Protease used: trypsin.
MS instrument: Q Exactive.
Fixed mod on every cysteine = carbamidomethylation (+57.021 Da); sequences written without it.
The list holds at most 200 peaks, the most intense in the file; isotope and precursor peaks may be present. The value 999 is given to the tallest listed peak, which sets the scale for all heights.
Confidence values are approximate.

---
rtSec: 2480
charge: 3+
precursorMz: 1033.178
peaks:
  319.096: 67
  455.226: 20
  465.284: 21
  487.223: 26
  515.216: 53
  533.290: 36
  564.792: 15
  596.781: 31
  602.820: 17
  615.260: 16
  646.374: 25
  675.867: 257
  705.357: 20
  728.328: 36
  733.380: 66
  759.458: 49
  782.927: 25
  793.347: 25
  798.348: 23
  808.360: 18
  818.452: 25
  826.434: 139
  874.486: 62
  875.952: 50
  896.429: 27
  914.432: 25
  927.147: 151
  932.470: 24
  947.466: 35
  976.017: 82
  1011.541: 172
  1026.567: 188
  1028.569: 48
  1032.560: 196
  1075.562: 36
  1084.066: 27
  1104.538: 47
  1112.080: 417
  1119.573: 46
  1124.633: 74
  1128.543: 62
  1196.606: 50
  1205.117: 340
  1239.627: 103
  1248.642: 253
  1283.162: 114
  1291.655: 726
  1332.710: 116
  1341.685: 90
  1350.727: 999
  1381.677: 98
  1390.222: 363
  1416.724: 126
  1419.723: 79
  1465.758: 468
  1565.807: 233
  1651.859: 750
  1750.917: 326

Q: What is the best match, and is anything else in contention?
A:
  [Acetyl]-M[Oxidation]EPVSSWGNTSLVSVDPEIHDLIEKEK | near certain

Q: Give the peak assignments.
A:
1350.727 → y_11+
1651.859 → y_14+
1465.758 → y_12+
1112.080 → y_20++
1390.222 → y_25++
1205.117 → y_21++
1750.917 → y_15+
675.867 → y_11++
1248.642 → y_22++
1011.541 → y_8+
927.147 → y_25+++
826.434 → y_14++
1332.710 → y_11-H2O+
1283.162 → y_23-H2O++
1239.627 → y_22-H2O++
1381.677 → y_25-NH3++
1341.685 → y_24++
976.017 → y_17++
1124.633 → y_9+
319.096 → b_2+
733.380 → y_12++
874.486 → y_7+
515.216 → b_4+
875.952 → y_15++
1196.606 → y_21-NH3++
759.458 → y_6+
533.290 → y_4+
487.223 → a_4+
646.374 → y_5+
782.927 → y_13++
705.357 → internal PEIHDL